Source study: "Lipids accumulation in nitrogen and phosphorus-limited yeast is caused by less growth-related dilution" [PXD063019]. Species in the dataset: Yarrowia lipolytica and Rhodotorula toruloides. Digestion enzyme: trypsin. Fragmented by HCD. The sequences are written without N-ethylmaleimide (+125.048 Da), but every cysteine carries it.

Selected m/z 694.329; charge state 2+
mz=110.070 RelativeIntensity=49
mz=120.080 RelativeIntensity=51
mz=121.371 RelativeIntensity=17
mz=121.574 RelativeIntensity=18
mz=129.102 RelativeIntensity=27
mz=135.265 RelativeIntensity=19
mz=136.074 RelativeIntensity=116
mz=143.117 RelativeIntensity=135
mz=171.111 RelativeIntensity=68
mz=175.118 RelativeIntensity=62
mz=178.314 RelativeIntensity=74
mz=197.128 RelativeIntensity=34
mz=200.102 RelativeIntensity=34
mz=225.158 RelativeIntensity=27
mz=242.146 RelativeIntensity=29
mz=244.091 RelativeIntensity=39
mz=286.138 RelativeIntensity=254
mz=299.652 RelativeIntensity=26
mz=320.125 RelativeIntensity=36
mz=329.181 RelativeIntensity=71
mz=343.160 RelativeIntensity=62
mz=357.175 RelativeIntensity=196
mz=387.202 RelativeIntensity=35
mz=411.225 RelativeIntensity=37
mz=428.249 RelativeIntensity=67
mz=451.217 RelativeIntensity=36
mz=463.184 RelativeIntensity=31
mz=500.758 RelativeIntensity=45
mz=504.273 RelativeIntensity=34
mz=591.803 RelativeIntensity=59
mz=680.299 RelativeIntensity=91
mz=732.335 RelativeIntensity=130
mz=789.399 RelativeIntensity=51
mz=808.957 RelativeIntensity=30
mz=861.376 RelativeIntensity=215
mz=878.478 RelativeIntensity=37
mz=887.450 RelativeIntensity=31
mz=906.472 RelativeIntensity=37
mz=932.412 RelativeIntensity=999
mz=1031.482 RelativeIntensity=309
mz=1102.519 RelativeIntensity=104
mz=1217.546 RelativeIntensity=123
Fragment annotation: 175.118: y(1) | 504.273: y(4) | 732.335: y(5) | 861.376: y(6) | 932.412: y(7) | 1031.482: y(8) | 1102.519: y(9) | 1217.546: y(10) | 171.111: b(2) | 286.138: b(3) | 357.175: b(4) | 143.117: a(2) | 329.181: a(4)
Peptide candidates:
#1 GLDAVAQ(+0.98)CESLR, 0.99
Modifications: deamidation on Q7 | Chemical formula: C57H94N16O22S | Theoretical neutral mass: 1386.6449 Da | Bond coverage: 8 of 11 | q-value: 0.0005 | Observed mass: 1386.643 Da